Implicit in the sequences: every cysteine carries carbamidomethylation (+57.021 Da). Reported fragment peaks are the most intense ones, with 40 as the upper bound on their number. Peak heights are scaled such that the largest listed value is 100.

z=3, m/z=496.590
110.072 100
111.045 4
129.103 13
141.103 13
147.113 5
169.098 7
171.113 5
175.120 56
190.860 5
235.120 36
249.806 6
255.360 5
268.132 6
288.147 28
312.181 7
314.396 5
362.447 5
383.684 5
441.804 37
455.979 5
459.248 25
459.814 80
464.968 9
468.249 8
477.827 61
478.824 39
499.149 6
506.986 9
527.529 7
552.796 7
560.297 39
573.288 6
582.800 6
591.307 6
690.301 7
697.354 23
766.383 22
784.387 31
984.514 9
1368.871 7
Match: HPAPTSLSHTFHR
Conf.: 99%
PTMs: none
Chemical formula: C66H98N22O18
Monoisotopic mass: 1486.7429 Da
Explained intensity: 54%
Source protein: FERM domain-containing protein 1 (FRMD1, Q8N878)
Protein positions: 497-509
Taxon: Homo sapiens
Observed mass: 1486.748 Da
Peak labels:
ion	m/z
imm(H)	110.072
int PA-CO	141.103
int PA	169.098
y1	175.120
b2	235.120
b3-H2O	288.147
y2	312.181
y3	459.248
y4	560.297
b6-H2O	573.288
y10-H2O^2	582.800
y5	697.354
y6-H2O	766.383
y6	784.387
y8	984.514

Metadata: The biological source of the sample is Homo sapiens. Method used for fragmentation: HCD.